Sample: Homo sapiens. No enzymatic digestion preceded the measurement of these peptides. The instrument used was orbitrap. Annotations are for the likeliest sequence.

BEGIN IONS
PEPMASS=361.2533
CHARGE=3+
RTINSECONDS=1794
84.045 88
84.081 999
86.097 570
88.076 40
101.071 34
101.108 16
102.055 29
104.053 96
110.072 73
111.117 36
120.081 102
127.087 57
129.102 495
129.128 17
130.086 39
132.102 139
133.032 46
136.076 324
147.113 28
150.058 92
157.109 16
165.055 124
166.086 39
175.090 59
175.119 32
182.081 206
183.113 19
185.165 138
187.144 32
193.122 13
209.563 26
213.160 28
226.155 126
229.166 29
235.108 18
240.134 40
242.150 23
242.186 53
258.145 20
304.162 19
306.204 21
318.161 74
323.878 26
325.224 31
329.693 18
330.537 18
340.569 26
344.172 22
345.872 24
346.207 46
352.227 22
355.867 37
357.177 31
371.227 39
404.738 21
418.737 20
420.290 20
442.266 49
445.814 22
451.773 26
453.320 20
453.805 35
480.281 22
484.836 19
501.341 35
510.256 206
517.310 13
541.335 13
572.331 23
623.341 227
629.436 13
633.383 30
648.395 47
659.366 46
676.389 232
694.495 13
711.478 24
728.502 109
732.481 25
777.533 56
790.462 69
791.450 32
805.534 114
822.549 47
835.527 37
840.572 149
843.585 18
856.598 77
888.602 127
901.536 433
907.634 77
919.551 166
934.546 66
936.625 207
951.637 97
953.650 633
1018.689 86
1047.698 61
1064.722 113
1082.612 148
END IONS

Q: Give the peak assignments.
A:
| m/z | ion |
|---|---|
| 132.102 | y1+ +L |
| 501.341 | y4+ +KLQ |
| 629.436 | y5+ +K |
| 728.502 | y6+ +V |
| 856.598 | y7+ +K |
| 953.650 | y8+ +P |
| 226.155 | b2+ +KP |
| 453.320 | b4+ +KV |
| 242.150 | y2-H2O+ |
| 711.478 | y6-NH3+ |
| 420.290 | y7-NH3++ |
| 936.625 | y8-NH3+ |
| 101.108 | a1+ |
| 325.224 | internal PKV |
| 694.495 | internal PKVKKL |
| 84.045 | imm Q-NH3 |
| 84.081 | imm K-NH3 |
| 86.097 | imm L/I |
| 101.071 | imm Q |

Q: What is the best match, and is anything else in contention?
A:
1. KPKVKKLQL | secure, 99%

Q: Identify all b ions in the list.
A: b2 and b4.

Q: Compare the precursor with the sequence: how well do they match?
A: The calculated m/z is 361.2534, so the error is -0.2 ppm.